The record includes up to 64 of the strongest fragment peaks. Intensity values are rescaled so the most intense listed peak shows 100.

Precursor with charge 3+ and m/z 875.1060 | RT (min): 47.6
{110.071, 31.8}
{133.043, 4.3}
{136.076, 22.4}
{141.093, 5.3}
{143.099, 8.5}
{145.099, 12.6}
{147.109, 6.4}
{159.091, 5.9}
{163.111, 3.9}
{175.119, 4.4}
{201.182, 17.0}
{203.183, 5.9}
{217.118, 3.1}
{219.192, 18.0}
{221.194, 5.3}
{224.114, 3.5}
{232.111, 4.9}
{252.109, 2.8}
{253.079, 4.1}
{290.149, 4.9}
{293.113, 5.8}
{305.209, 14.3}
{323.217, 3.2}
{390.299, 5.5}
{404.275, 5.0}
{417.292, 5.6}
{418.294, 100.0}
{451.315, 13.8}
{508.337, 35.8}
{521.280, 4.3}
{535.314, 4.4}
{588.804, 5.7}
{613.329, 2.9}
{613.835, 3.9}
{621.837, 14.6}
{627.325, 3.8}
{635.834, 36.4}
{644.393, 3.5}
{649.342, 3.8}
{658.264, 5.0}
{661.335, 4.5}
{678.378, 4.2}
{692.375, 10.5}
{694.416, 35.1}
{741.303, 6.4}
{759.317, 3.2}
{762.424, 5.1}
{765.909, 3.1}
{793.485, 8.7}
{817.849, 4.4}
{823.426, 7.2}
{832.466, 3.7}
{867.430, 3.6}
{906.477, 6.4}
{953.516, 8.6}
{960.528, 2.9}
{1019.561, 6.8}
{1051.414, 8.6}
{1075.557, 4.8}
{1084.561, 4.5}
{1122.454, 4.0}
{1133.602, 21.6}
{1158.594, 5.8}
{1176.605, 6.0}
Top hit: [+304.2054]-IPETSQDTYEAMC[+57.0215]VWGK[+304.2054] (0.99)
Formula: C101[13C]14H179N27[15N]2O36S2
Calculated mass: 2622.2919 Da
Share of listed intensity explained: 45%
Cleavages seen: 12 of 16
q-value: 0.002
Protein's organism: Penaeus vannamei
Precursor neutral mass: 2622.296 Da
Residues whose order the peaks leave open: P2-E3, T4-S5, Y9-A11
Ions assigned: imm. C(cam) at 133.043, imm. Y at 136.076, imm. W at 159.091, internal YE at 293.113, a1+ at 390.299, b1+ at 418.294, y1+ at 451.315, y2+ at 508.337, b3+ at 644.393, internal PETSQD at 658.264, y3+ at 694.416, y4+ at 793.485, b5+ at 832.466, y5+ at 953.516, b6+ at 960.528, b7+ at 1075.557, y6+ at 1084.561, b8-H2O+ at 1158.594, b8+ at 1176.605

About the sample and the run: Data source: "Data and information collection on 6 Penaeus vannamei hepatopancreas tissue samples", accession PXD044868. This sample is of Penaeus vannamei origin. Experimental condition: material: hepatopancreas; treatment: white spot syndrome virus infection; time: 12 h post infection. The proteins had been digested by trypsin. Instrument = Q Exactive HF.